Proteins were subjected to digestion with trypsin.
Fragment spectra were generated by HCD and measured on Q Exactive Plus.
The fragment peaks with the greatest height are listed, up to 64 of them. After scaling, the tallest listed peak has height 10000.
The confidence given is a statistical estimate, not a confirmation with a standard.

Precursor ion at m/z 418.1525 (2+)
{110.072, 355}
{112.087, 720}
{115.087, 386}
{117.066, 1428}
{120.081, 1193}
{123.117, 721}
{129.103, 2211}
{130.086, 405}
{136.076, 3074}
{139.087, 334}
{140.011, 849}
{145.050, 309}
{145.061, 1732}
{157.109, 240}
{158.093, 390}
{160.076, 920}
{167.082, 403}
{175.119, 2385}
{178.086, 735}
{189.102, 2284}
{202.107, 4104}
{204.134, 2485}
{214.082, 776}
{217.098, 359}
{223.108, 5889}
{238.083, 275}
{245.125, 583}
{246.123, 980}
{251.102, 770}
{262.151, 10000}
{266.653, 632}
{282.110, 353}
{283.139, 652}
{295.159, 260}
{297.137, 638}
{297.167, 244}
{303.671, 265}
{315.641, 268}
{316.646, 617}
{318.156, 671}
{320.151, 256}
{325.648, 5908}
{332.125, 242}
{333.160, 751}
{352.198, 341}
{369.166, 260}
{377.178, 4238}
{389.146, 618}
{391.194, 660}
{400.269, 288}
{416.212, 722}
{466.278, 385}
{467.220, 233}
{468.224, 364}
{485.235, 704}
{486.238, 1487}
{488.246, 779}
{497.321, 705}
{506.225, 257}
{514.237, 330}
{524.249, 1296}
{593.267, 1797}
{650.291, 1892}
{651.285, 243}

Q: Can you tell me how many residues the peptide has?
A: Its length is 7 residues.

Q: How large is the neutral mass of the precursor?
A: Subtract 1.00728 from the m/z and multiply the result by 2: 834.290 Da.

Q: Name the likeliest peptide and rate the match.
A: SGS(ph)FDSR 99%

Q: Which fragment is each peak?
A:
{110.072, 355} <?>
{112.087, 720} <imm R-NH3>
{115.087, 386} <?>
{117.066, 1428} <a2>
{120.081, 1193} <imm F>
{123.117, 721} <?>
{129.103, 2211} <?>
{130.086, 405} <?>
{136.076, 3074} <?>
{139.087, 334} <?>
{140.011, 849} <?>
{145.050, 309} <?>
{145.061, 1732} <b2>
{157.109, 240} <y1-H2O>
{158.093, 390} <y1-NH3>
{160.076, 920} <?>
{167.082, 403} <?>
{175.119, 2385} <y1>
{178.086, 735} <?>
{189.102, 2284} <?>
{202.107, 4104} <?>
{204.134, 2485} <?>
{214.082, 776} <b3-H3PO4>
{217.098, 359} <?>
{223.108, 5889} <?>
{238.083, 275} <?>
{245.125, 583} <y2-NH3>
{246.123, 980} <?>
{251.102, 770} <?>
{262.151, 10000} <y2>
{266.653, 632} <?>
{282.110, 353} <?>
{283.139, 652} <?>
{295.159, 260} <?>
{297.137, 638} <y5-H3PO4 2+>
{297.167, 244} <?>
{303.671, 265} <?>
{315.641, 268} <?>
{316.646, 617} <?>
{318.156, 671} <?>
{320.151, 256} <?>
{325.648, 5908} <y6-H3PO4 2+>
{332.125, 242} <?>
{333.160, 751} <?>
{352.198, 341} <?>
{369.166, 260} <precursor-H3PO4 2+>
{377.178, 4238} <y3>
{389.146, 618} <?>
{391.194, 660} <?>
{400.269, 288} <?>
{416.212, 722} <?>
{466.278, 385} <?>
{467.220, 233} <?>
{468.224, 364} <?>
{485.235, 704} <?>
{486.238, 1487} <?>
{488.246, 779} <?>
{497.321, 705} <?>
{506.225, 257} <?>
{514.237, 330} <?>
{524.249, 1296} <y4>
{593.267, 1797} <y5-H3PO4>
{650.291, 1892} <y6-H3PO4>
{651.285, 243} <?>

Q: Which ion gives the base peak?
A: Peak at m/z 262.151, assigned y2: the last 2 residues (SR), charge 1+.